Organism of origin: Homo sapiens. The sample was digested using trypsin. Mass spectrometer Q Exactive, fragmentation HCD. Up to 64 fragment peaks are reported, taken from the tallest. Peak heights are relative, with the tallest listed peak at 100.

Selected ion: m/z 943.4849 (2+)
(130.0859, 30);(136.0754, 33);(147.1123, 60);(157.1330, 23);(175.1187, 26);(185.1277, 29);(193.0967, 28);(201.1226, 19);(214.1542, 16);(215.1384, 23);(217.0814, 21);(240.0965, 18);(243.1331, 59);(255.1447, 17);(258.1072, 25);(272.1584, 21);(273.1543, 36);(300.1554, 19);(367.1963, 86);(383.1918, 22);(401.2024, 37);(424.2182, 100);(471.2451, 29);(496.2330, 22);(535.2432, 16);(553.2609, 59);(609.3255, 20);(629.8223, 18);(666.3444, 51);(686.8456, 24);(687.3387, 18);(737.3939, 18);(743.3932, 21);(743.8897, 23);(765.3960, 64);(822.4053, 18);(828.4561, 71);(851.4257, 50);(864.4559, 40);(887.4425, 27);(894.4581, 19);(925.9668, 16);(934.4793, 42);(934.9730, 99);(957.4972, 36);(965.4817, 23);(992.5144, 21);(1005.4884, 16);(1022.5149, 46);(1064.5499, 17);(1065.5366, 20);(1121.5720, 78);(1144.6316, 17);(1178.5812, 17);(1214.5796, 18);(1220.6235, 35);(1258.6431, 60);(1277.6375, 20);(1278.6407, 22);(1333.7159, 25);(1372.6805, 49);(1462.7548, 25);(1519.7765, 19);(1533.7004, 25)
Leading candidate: LASELNHVQEVLE[Carbamidomethyl]GYK
P(correct): 0.45
Other candidates: other (prob. 0.55)
Ion assignments:
130.0859 y1-NH3
136.0754 immonium Y
147.1123 y1
157.1330 a2
185.1277 b2
215.1384 EL-CO internal
217.0814 SE internal
240.0965 QE-H2O internal
243.1331 EL internal
258.1072 QE internal
272.1584 b3
300.1554 LE[Carbamidomethyl] internal
367.1963 y3
383.1918 b4-H2O
401.2024 b4
424.2182 b8-NH3++
535.2432 y4-H2O
553.2609 y4
629.8223 y10++
666.3444 y5
686.8456 y11++
737.3939 a7
743.3932 y12++
743.8897 y12++ isotope
765.3960 b7
851.4257 y14++
864.4559 b8
894.4581 y7
934.4793 prec-H2O++
934.9730 prec-NH3++
992.5144 b9
1005.4884 y8-NH3
1022.5149 y8
1220.6235 b11
1258.6431 y10
1333.7159 b12
1372.6805 y11
1519.7765 b13